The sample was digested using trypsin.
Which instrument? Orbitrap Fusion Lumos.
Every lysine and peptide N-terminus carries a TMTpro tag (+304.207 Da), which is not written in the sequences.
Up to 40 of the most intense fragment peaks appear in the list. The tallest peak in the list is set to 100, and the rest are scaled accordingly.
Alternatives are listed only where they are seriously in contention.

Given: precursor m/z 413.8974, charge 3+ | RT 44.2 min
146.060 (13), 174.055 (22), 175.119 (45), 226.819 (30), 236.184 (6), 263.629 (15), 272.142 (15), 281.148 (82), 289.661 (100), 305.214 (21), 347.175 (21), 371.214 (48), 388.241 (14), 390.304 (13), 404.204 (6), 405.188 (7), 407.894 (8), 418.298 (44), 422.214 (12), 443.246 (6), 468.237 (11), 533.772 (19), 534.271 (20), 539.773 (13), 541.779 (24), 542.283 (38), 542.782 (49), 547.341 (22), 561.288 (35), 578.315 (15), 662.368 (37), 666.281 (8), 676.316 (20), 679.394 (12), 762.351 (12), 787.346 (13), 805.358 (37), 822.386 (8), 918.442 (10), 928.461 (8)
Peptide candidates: {"LEDW[Trp->Kynurenin]GRR": 0.90}
Mods: oxidation to kynurenine on W4 | Mass error: +0.9 ppm | Cleavages seen: 5 of 6 | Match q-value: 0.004
Annotation: {"y_4++": 289.661, "y_4-NH3++": 281.148, "y_3-NH3+": 371.214, "y_1+": 175.119, "b_1+": 418.298, "y_6-NH3+": 805.358, "b_3+": 662.368, "y_4-NH3+": 561.288, "b_2+": 547.341, "y_5++": 347.175, "tag ion": 305.214, "y_5-NH3+": 676.316, "y_4+": 578.315, "y_3+": 388.241, "a_1+": 390.304, "parent-H2O+++": 407.894, "y_6+": 822.386, "int. W[Trp->Kynurenin]GR": 404.204}